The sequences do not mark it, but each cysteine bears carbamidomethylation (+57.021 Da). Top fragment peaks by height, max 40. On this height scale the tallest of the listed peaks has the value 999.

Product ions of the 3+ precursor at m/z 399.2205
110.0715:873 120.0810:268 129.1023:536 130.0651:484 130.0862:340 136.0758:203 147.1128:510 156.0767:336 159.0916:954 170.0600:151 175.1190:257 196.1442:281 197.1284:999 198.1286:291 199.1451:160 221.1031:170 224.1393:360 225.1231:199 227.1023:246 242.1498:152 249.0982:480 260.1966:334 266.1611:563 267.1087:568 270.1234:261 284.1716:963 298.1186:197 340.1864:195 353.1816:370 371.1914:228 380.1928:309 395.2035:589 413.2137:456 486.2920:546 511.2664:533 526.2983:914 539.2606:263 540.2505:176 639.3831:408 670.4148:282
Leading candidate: QLEWLIEHK
Probability correct: 99%
PTMs: none; Formula: C56H86N14O15; Bond coverage: 7 of 8; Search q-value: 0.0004; Measured neutral mass: 1194.640 Da; Order not shown by the fragments: Q1-L2
Assigned peaks:
ion	m/z
y1	147.1128
y2	284.1716
y3	413.2137
y4	526.2983
y5	639.3831
b2	242.1498
b3	371.1914
y1-H2O	129.1023
y1-NH3	130.0862
y2-H2O	266.1611
y3-H2O	395.2035
b2-H2O	224.1393
b2-NH3	225.1231
b3-H2O	353.1816
b4-H2O	539.2606
b4-NH3	540.2505
int(EH-H2O)	249.0982
int(EH)	267.1087
int(IEH)	380.1928
Imm-H	110.0715
Imm-W	159.0916

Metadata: Species listed for the study: Spodoptera frugiperda and Trichoplusia ni. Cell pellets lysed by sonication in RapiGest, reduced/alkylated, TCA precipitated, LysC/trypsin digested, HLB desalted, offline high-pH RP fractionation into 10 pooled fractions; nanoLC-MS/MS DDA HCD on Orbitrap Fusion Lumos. Conditions of this sample: strain: Sf21; material: cells; extract: tryptic peptides, high pH reversed-phase prefractionated; method: MaxQuant Andromeda peak list, HCD FTMS. Digestion protease: trypsin. Multiply charged fragments may be listed at their singly charged m/z, since the data were charge-deconvoluted.